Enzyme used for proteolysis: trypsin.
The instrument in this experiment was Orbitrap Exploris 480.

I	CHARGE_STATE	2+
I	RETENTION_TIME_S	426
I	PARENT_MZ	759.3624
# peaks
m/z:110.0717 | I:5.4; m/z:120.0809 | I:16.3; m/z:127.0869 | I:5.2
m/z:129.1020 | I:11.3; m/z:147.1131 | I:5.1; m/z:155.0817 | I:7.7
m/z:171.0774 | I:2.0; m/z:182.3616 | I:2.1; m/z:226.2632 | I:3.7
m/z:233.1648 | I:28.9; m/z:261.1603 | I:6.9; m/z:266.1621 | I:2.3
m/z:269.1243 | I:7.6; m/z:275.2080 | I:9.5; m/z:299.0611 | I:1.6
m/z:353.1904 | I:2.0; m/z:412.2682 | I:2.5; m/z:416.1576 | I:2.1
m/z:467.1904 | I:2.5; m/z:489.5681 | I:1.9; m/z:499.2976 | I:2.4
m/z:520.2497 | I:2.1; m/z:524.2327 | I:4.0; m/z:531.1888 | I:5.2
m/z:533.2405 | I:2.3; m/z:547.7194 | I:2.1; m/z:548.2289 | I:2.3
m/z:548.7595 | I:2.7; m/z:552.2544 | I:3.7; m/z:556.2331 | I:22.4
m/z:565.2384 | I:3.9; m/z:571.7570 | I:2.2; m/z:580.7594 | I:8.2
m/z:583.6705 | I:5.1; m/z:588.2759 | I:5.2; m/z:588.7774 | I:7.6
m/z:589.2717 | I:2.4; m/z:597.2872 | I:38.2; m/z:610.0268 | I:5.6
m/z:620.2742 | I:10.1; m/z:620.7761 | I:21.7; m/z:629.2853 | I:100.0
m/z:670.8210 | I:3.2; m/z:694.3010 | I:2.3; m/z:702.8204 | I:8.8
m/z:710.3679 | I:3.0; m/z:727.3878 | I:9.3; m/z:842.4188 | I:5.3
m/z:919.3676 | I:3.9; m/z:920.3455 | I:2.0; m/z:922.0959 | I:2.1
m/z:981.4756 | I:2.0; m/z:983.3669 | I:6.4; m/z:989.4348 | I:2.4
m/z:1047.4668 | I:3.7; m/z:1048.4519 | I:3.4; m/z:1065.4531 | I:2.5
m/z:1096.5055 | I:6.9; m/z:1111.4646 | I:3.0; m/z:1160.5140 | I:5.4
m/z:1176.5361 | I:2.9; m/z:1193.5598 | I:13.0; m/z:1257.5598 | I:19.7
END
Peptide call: IFPGNM(+15.99)DNNSHKK
Assignment confidence: firm, 99%
Alternatives: n/a
Elemental formula: C64H100N20O21S
Theoretical neutral mass: 1516.7093 Da
Precursor mass error: +0.6 ppm
Explained intensity: 76%
Backbone bonds with an ion: 11 of 12
Observed mass: 1516.710 Da
Stretches of unproven order: none
Interpreted peaks: 147.1131 [y1 +K], 275.2080 [y2 +K], 412.2682 [y3 +H], 499.2976 [y4 +S], 727.3878 [y6 +NN], 842.4188 [y7 +D], 989.4348 [y8 +M(+15.99)], 552.2544 [y9^2 +N], 1160.5140 [y10 +G], 580.7594 [y10^2], 1257.5598 [y11 +P], 629.2853 [y11^2], 702.8204 [y12^2 +F], 261.1603 [b2 +IF], 129.1020 [y1-H2O], 710.3679 [y6-NH3], 520.2497 [y9-CH4SO^2], 548.7595 [y10-CH4SO^2], 571.7570 [y10-H2O^2], 1193.5598 [y11-CH4SO], 597.2872 [y11-CH4SO^2], 620.2742 [y11-H2O^2], 620.7761 [y11-NH3^2], 670.8210 [y12-CH4SO^2], 694.3010 [y12-NH3^2], 233.1648 [a2], 127.0869 [int PG-CO], 155.0817 [int PG], 266.1621 [int HK], 269.1243 [int PGN], 416.1576 [int PGNM(+15.99)], 531.1888 [int PGNM(+15.99)D], 110.0717 [immonium H], 120.0809 [immonium F]